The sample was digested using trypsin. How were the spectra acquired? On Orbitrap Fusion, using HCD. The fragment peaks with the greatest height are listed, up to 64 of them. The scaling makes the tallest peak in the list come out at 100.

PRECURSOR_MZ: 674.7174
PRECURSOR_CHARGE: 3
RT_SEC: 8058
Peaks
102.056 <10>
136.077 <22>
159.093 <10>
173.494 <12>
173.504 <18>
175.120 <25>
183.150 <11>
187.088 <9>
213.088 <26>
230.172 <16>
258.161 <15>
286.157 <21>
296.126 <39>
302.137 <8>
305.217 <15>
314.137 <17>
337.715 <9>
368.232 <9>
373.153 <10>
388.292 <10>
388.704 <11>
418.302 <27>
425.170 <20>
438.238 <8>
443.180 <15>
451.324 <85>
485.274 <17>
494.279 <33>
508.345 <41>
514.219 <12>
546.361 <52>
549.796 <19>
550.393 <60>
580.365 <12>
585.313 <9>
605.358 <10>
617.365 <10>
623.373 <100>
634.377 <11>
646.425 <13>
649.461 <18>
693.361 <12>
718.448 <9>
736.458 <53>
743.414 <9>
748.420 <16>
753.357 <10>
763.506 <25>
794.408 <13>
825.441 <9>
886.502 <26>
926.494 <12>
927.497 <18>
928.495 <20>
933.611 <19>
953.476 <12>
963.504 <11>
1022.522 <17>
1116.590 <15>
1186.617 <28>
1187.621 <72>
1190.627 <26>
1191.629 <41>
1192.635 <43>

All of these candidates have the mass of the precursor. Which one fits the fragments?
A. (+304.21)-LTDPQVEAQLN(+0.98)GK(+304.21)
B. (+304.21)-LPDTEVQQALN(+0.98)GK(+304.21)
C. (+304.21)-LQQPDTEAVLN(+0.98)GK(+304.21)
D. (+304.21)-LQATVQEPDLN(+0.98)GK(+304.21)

C
Series b and y, matched ions: 6 for A, 5 for B, 9 for C and 7 for D.

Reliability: near certain, 99%
Peak labels:
| m/z | ion |
|---|---|
| 102.056 | imm E |
| 296.126 | internal PDT-H2O |
| 302.137 | internal TEA |
| 305.217 | intact tag |
| 314.137 | internal PDT |
| 418.302 | b1 |
| 443.180 | internal PDTE |
| 451.324 | y1 |
| 508.345 | y2 |
| 514.219 | internal PDTEA |
| 546.361 | b2 |
| 605.358 | y3-H2O |
| 623.373 | y3 |
| 646.425 | a3 |
| 718.448 | y4-H2O |
| 736.458 | y4 |
| 886.502 | b5 |
| 1116.590 | b7 |
| 1187.621 | b8 |